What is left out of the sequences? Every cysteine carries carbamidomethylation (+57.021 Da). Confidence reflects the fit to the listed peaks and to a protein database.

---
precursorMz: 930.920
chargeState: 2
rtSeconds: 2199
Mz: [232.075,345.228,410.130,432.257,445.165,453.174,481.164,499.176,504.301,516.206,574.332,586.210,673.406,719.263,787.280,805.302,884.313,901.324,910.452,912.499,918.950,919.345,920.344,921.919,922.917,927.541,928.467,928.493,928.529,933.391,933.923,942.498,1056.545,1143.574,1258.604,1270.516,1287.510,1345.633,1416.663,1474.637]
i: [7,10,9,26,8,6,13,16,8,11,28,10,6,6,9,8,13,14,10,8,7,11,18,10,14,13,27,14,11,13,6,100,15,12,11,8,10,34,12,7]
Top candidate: GNDGTASDSNPGDVAASIGR
Match confidence: 0.99
Modifications: none | Formula: C72H117N25O33 | Calculated monoisotopic mass: 1859.8246 Da | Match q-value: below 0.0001
Explained peaks:
345.228: y3+
432.257: y4+
445.165: b5+
499.176: b6-NH3+
516.206: b6+
574.332: y6+
586.210: b7-NH3+
673.406: y7+
787.280: b9-H2O+
805.302: b9+
901.324: b10-H2O+
919.345: b10+
921.919: precursor-H2O++
942.498: y10+
1056.545: y11+
1143.574: y12+
1258.604: y13+
1287.510: b14+
1345.633: y14+
1416.663: y15+

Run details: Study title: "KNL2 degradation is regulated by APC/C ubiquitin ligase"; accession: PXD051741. Species of origin: Arabidopsis thaliana. Experimental condition: extract: IgG bead affinity purification, in-gel tryptic digest. Digestion: trypsin. The measurements were made on maXis.